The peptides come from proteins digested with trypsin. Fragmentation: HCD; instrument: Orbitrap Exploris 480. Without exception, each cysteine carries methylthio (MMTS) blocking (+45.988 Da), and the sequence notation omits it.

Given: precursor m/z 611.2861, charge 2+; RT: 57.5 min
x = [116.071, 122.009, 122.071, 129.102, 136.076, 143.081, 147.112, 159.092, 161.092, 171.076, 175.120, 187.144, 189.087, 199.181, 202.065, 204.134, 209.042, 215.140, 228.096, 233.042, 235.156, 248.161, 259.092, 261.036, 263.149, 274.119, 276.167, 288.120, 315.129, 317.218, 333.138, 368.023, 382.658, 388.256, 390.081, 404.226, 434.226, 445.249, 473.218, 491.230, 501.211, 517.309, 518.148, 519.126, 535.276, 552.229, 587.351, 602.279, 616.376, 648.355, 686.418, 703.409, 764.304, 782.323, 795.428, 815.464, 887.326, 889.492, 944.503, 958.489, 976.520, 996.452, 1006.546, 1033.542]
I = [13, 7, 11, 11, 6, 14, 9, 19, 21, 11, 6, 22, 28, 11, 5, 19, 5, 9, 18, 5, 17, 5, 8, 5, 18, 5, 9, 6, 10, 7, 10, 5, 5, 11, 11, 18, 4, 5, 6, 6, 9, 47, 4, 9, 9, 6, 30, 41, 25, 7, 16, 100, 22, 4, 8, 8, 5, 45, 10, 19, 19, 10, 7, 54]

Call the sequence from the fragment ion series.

The precursor ion at m/z 611.2861 carries charge 2+, so its neutral mass is 1220.558 Da.

Beginning at water plus a proton (19.018), read the y ions from the C-terminus:
y1 147.112: +128.094 = K
y2 204.134: +57.022 = G
y3 317.218: +113.084 = L/I
y4 388.256: +71.038 = A
y6 587.351: +199.095 = a gap (could be A + Q, in either order)
y7 686.418: +99.067 = V
y8 815.464: +129.046 = E
y9 944.503: +129.039 = E
End of the y ladder to MH+: 277.06 = a gap (could be C(+45.99) + Q, in either order)

Putting the steps together: (277.06 Da)EEV(199.095 Da)ALGK. This is not a full sequence. L is written for L/I.

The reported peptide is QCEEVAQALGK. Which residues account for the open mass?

QC(+45.99) accounts for the 277.06 gap (calc. 277.055).
AQ accounts for the 199.095 gap (calc. 199.096).
The peptide's calculated mass is 1220.553 Da.

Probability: 99%
Peak identities:
602.279	precursor-18^2
587.351	y6
204.134	y2
686.418	y7
388.256	y4
129.102	y1-18
390.081	b3-17
944.503	y9
147.112	y1
519.126	b4-17
815.464	y8
317.218	y3
261.036	b2-17
Probably co-isolated: STGSWSVLQTR, charge 2, m/z 611.32; its peaks: y1 175.120, b2 189.087, y2 276.167, b4 333.138, y3 404.226, y4 517.309, y5 616.376, y6 703.409, y7 889.492, y8 976.520, y9 1033.542